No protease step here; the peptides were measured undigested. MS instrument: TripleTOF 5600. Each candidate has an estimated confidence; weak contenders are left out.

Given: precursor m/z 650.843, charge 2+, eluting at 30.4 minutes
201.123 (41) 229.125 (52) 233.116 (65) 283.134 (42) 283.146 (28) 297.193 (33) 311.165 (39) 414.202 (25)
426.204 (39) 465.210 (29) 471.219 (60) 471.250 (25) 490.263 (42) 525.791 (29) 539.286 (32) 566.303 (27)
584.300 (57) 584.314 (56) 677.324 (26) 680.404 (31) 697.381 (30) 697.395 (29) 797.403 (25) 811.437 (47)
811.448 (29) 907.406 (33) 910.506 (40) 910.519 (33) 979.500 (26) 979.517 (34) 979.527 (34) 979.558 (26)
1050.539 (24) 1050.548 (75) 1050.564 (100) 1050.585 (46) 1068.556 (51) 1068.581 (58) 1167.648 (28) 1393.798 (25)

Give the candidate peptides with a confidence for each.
{"IDANGILNVSAVD": 0.99}

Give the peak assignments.
201.123 is a2, 233.116 is y2, 414.202 is b4, 471.219 is b5, 490.263 is y5, 566.303 is b6-H2O, 584.300 is b6, 697.381 is b7, 811.437 is b8, 910.506 is b9, 979.517 is b10-H2O, 1050.564 is b11-H2O, 1068.556 is b11, 1167.648 is b12

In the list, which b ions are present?
b4, b5, b6, b7, b8, b9, b11 and b12.

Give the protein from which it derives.
Heat shock cognate 71 kDa protein (HSPA8, P11142), residues 480 to 492.

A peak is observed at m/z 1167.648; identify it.
m/z 1167.648 is identified as b12, representing the first 12 residues (IDANGILNVSAV), charge 1+.